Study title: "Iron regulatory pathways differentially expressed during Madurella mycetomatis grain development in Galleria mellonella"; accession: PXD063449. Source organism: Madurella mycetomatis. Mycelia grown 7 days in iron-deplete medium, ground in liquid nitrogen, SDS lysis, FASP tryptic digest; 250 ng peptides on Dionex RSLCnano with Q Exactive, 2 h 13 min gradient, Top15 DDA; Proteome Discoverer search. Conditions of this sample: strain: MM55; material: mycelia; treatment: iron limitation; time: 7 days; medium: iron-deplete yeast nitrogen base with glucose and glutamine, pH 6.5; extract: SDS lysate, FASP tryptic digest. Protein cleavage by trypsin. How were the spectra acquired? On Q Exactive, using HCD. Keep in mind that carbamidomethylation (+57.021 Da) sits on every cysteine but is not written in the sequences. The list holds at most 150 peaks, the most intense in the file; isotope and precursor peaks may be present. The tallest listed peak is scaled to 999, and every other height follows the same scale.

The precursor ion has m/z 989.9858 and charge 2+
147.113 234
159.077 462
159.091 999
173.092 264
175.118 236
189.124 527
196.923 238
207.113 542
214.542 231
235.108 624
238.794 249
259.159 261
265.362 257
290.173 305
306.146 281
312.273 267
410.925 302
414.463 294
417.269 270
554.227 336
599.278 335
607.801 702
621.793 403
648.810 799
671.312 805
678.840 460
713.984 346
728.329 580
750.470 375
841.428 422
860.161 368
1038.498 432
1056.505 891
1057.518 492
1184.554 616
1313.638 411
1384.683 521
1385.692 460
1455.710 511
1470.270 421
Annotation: y2 (189.12); y3 (290.17); b2 (235.11); b6 (671.31); b7 (728.33); b8 (841.43); b10 (1056.51); b11²⁺ (621.79); b12 (1313.64); b13 (1384.68); b14 (1455.71); b10-H2O (1038.50); b12-NH3²⁺ (648.81); a2 (207.11); internal TG (159.08); internal AT (173.09); internal AAY (306.15); W immonium (159.09); b13 iso1 (1385.69)
Peptide: AYGIEHGLTNWAAAYATGL [0.99]
Theoretical neutral mass: 1977.9585 Da
Precursor error: -0.7 ppm
Bonds covered: 11 of 18
Protein match: Large ribosomal subunit protein uL18 C-terminal eukaryotes domain-containing protein (MMYC01_200310, A0A175WE75)
Measured neutral mass: 1977.957 Da
Specificity: one end was not made by the enzyme
Order taken from the database: A1-Y2, G3-H6, T9-N10, Y15-A16, G18-L19